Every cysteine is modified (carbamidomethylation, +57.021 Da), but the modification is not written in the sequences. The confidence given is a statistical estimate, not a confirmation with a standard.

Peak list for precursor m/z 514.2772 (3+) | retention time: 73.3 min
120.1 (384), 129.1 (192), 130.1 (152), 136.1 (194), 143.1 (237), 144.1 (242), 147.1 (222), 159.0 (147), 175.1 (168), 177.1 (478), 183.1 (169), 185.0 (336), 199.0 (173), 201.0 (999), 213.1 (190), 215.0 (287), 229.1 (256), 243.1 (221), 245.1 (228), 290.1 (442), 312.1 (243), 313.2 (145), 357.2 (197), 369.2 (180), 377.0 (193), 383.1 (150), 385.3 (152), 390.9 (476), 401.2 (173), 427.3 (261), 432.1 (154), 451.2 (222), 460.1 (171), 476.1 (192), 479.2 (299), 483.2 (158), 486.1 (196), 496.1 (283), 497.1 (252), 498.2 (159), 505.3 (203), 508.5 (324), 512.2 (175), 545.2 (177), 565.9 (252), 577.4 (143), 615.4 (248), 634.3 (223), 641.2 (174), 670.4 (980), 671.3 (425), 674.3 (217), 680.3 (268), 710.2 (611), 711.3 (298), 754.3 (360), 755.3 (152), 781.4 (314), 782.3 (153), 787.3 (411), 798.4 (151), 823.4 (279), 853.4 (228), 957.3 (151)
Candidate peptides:
  DPVVNYVLEHSLR	99%
Elemental formula: C69H109N19O21
Theoretical neutral mass: 1539.8045 Da
Precursor error: +3.4 ppm
Matched intensity: 22%
Bond coverage: 8 of 12
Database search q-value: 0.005
Precursor neutral mass: 1539.810 Da
Order taken from the database: D1-P2, N5-Y6, H10-L12
Explained peaks:
175.1,y1
512.2,y4
641.2,y5
754.3,y6
853.4,y7
427.3,y7++
565.9,y9++
615.4,y10++
213.1,b2
312.1,b3
787.3,b7
357.2,y3-H2O
385.3,b7-H2O++
185.0,a2
136.1,imm(Y)
755.3,y6 13C

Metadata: The biological source of the sample is Exaiptasia diaphana. Recorded for this sample: material: host tissue fraction (symbionts removed). Proteins were digested with trypsin. The mass spectrometer used was Orbitrap Fusion Lumos, with HCD as the fragmentation method. Fragment tolerance: 0.5 m/z.